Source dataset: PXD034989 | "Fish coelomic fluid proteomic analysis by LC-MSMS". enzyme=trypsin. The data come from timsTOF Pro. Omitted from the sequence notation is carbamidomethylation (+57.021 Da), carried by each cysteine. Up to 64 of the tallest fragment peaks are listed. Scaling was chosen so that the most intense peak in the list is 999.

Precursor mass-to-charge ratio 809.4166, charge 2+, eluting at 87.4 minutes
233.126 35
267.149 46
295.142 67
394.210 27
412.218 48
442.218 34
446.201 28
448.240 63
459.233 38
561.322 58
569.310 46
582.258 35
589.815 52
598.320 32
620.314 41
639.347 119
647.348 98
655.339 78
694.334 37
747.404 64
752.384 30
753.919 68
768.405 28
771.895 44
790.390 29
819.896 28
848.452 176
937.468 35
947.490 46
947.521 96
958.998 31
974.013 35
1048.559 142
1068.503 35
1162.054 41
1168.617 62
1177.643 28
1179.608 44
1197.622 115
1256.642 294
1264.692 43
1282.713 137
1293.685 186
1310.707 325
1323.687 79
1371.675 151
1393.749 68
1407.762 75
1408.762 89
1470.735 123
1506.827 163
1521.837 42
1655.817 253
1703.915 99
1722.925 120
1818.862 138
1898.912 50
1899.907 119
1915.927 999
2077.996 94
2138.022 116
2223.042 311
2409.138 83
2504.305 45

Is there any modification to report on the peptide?
No, nothing to report.

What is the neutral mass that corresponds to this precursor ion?
1616.819 Da, from (m/z − 1.00728) × 2.

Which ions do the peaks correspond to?
448.240,y4
561.322,y5
747.404,y6
848.452,y7
947.521,y8
1048.559,y9
1323.687,y11
1470.735,y12
295.142,b2
442.218,b3
752.384,b6-H2O
267.149,a2

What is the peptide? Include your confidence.
FFFQTVTWITAEK [99%]